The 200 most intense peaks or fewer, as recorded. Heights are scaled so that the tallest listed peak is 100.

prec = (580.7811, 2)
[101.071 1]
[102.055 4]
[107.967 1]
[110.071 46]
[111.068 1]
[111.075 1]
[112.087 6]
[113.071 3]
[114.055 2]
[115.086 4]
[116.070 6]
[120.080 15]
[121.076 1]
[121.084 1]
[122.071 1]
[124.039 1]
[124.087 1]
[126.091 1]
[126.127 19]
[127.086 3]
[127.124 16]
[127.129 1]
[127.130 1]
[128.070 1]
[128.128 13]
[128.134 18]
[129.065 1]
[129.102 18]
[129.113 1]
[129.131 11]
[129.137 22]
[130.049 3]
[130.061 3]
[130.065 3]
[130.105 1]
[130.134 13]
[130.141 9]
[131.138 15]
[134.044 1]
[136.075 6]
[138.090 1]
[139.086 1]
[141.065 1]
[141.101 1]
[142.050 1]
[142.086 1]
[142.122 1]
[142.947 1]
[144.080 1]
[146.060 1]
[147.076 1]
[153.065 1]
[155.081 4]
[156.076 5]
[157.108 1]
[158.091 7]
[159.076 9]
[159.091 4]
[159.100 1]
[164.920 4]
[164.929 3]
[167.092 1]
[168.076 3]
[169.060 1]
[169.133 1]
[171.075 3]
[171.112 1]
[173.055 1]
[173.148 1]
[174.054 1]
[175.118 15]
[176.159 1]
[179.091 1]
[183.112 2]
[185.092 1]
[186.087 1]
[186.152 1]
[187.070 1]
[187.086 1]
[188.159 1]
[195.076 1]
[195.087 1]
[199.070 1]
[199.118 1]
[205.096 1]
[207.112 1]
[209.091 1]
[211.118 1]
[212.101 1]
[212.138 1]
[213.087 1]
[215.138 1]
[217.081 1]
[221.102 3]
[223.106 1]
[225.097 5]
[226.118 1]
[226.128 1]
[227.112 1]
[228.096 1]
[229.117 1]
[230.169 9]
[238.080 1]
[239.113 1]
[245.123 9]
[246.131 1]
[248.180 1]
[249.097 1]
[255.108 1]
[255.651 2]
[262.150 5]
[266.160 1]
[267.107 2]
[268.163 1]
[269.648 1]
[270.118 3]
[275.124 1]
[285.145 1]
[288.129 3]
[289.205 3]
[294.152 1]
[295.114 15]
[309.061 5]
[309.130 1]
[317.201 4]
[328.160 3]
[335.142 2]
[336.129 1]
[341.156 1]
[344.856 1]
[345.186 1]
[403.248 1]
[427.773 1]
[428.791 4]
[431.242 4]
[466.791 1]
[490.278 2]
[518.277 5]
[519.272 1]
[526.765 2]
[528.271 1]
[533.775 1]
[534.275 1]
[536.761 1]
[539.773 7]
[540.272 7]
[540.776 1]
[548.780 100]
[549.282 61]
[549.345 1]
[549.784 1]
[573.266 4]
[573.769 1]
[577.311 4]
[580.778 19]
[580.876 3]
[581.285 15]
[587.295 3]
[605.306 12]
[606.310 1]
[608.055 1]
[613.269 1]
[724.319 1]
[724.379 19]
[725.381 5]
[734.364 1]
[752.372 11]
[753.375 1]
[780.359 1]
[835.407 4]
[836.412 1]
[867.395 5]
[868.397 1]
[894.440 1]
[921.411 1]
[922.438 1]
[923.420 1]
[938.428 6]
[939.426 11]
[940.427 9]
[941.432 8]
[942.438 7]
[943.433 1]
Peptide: (tmt)-SNSSFM(ox)SR
Match confidence: 99%
PTMs: a TMT 6/10/11-plex tag on the N-terminus and oxidation on M6 | Molecular formula: C44[13C]4H78N13[15N]O17S | Error: -1.6 ppm | From protein: Extended synaptotagmin-1 (Esyt1, Q3U7R1) | Taxon: Mus musculus | Precursor neutral mass: 1159.548 Da
Identified fragments:
  175.12 y1 +R
  262.15 y2 +S
  317.20 b1 +(tmt)-S
  431.24 b2 +N
  518.28 b3 +S
  605.31 b4 +S
  752.37 b5 +F
  157.11 y1-H2O
  158.09 y1-NH3
  245.12 y2-NH3
  345.19 y3-CH4SO
  270.12 y4-NH3(2+)
  780.36 y7-CH4SO
  587.30 b4-H2O
  734.36 b5-H2O
  835.41 b6-CH4SO
  922.44 b7-CH4SO
  289.21 a1
  403.25 a2
  490.28 a3
  577.31 a4
  724.38 a5
  548.78 parent-CH4SO(2+)
  580.78 parent(2+)
  112.09 R-NH3 immonium
  120.08 F immonium
  129.11 R immonium
  230.17 whole tag
  126.13 reporter
  127.12 reporter
  127.13 reporter
  127.13 reporter
  128.13 reporter
  128.13 reporter
  129.13 reporter
  129.14 reporter
  130.13 reporter
  130.14 reporter
  131.14 reporter
  121.08 F immonium 13C
  549.28 parent-CH4SO(2+) 13C
  549.78 parent-CH4SO(2+) 13C2
  581.29 parent(2+) 13C
  606.31 b4 13C
  725.38 a5 13C
  753.38 b5 13C
  836.41 b6-CH4SO 13C

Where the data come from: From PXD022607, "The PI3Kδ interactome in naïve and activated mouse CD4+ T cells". The sample material stems from Mus musculus. enzyme=trypsin. Measured on Q Exactive Plus (HCD).